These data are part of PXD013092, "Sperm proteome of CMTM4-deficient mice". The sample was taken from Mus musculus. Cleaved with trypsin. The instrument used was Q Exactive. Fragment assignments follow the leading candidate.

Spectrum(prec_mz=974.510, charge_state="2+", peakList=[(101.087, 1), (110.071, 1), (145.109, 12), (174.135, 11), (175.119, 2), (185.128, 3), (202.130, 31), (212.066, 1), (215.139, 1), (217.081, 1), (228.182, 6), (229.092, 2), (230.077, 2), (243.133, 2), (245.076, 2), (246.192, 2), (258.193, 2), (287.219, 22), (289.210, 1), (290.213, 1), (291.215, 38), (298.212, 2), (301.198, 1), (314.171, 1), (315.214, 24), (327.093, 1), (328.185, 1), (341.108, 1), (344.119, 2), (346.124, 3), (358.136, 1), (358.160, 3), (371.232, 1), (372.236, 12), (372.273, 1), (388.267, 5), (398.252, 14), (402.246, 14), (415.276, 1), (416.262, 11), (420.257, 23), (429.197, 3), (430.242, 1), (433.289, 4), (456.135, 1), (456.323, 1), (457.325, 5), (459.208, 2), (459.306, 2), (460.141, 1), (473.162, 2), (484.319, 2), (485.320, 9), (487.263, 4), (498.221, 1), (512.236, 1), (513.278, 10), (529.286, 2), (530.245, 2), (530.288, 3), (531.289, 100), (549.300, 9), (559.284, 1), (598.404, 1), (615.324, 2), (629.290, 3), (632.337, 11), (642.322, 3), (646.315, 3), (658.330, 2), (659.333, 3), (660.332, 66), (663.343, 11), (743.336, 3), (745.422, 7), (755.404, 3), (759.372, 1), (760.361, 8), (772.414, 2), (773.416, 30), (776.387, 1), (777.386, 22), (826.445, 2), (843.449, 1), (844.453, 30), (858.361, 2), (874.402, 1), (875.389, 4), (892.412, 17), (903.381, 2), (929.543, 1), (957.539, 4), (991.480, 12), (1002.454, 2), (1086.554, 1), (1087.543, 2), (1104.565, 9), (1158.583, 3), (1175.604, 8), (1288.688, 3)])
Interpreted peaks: 291.215: y1, 420.257: y2, 549.300: y3, 663.343: y4, 777.386: y5, 892.412: y6, 991.480: y7, 1104.565: y8, 1175.604: y9, 1288.688: y10, 202.130: b1, 315.214: b2, 416.262: b3, 531.289: b4, 660.332: b5, 773.416: b6, 844.453: b7, 957.539: b8, 402.246: y2-H2O, 646.315: y4-NH3, 759.372: y5-H2O, 760.361: y5-NH3, 874.402: y6-H2O, 875.389: y6-NH3, 1086.554: y8-H2O, 1087.543: y8-NH3, 1158.583: y9-NH3, 398.252: b3-H2O, 513.278: b4-H2O, 642.322: b5-H2O, 755.404: b6-H2O, 826.445: b7-H2O, 174.135: a1, 287.219: a2, 388.267: a3, 632.337: a5, 745.422: a6, 929.543: a8, 185.128: internal LA, 215.139: internal LT, 217.081: internal TD, 229.092: internal NN, 230.077: internal DN, 243.133: internal EL, 245.076: internal DE, 298.212: internal LAL, 314.171: internal ELA, 328.185: internal LVD, 344.119: internal DNN, 346.124: internal TDE, 358.136: internal NNE, 358.160: internal DEL, 429.197: internal DELA, 459.208: internal LTDE, 473.162: internal DNNE, 145.109: intact tag
Leading candidate: [iTRAQ4plex]-GLTDELALVDNNEEK[iTRAQ4plex]
Assignment confidence: 99%
Theoretical neutral mass: 1947.0040 Da | Bonds covered: 14 of 14 | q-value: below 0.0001 | Protein: L-lactate dehydrogenase (Ldhal6b, Q8BVP2) | Residues: 93-107